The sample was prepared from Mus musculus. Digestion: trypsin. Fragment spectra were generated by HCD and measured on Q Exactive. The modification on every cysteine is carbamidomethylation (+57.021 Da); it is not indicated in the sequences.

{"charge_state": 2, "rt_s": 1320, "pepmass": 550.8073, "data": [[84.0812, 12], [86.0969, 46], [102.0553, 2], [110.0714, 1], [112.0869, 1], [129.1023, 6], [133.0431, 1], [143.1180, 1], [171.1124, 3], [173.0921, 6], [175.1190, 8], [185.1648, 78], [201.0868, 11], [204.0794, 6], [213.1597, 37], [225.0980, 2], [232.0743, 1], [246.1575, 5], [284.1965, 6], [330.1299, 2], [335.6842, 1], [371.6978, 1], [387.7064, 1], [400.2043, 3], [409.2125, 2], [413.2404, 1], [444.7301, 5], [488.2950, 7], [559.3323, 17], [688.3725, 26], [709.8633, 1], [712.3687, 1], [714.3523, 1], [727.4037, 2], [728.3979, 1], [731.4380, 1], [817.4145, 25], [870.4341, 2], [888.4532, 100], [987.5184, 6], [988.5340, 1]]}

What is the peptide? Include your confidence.
LVAEEAK[+114.0429]AR
Confidence: near certain, 99%
Runners-up: n/a

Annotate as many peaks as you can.
L/I immonium (86.0969), E immonium (102.0553), R-NH3 immonium (112.0869), int(VA-CO) (143.1180), int(VA) (171.1124), int(AE-CO) (173.0921), y1 (175.1190), a2 (185.1648), int(AE) (201.0868), b2 (213.1597), y2 (246.1575), b3 (284.1965), int(AEE) (330.1299), y5-H2O²⁺ (335.6842), y6-H2O²⁺ (400.2043), y6²⁺ (409.2125), b4 (413.2404), y7²⁺ (444.7301), y3 (488.2950), y4 (559.3323), y5 (688.3725), y6 (817.4145), y7-H2O (870.4341), y7 (888.4532), y8 (987.5184)

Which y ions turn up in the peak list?
y1, y2, y3, y4, y5, y6, y7 and y8.